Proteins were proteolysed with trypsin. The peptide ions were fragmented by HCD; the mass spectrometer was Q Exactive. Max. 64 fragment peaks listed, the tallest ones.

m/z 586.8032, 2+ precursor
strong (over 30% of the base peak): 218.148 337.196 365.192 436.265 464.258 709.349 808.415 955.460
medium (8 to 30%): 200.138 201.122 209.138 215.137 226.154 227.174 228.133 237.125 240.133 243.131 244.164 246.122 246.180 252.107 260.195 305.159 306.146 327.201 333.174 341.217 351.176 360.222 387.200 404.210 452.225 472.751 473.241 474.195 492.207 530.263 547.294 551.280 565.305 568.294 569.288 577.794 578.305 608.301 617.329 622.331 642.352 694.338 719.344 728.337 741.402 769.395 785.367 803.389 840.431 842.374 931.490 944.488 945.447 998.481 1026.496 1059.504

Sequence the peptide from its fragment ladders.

Precursor m/z 586.8032, charge 2+, neutral mass 1171.592 Da.

Reading the y ions from the C-terminus, with water plus a proton (19.018) as the start:
y2 218.148: +199.130 = a gap that fits A + K (order open)
y3 333.174: +115.026 = D
y4 404.210: +71.036 = A
y5 551.280: +147.070 = F
y6 608.301: +57.021 = G
y7 709.349: +101.048 = T
y8 808.415: +99.066 = V
Mass difference, last y ion to MH+: 364.18 = an open gap

b series, N-terminal residue first, counted from a proton (1.007):
b ion 228.133: +227.126 = a gap that fits A + R, or L/I + N, or Q + V (order open)
b ion 365.192: +137.059 = H
b ion 464.258: +99.066 = V
b ion 565.305: +101.047 = T
b ion 622.331: +57.026 = G
b ion 769.395: +147.064 = F
b ion 840.431: +71.036 = A
b ion 955.460: +115.029 = D
b ion 1026.496: +71.036 = A
Spacing between the final b ion and MH+ minus water: 128.09 = K

What the steps support is (227.126 Da)HVTGFADAK; they leave the rest open.

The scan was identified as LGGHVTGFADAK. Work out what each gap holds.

- LGG: calculated 227.127, observed 227.126
Its calculated mass is 1171.599 Da, and the precursor gives 1171.592.

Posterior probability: 0.99
Assigned peaks: {"218.148": "y2", "709.349": "y7", "365.192": "b4", "808.415": "y8", "337.196": "a4", "464.258": "b5", "436.265": "a5", "955.460": "b10", "608.301": "y6", "769.395": "b8", "200.138": "a3", "473.241": "y9++", "333.174": "y3", "252.107": "internal-GGH", "577.794": "prec-H2O++", "530.263": "y11++", "228.133": "b3", "404.210": "y4", "201.122": "y2-NH3", "351.176": "internal-GGHV", "1026.496": "b11", "840.431": "b9", "551.280": "y5", "741.402": "a8", "547.294": "b6-H2O", "306.146": "internal-TGF", "622.331": "b7", "565.305": "b6"}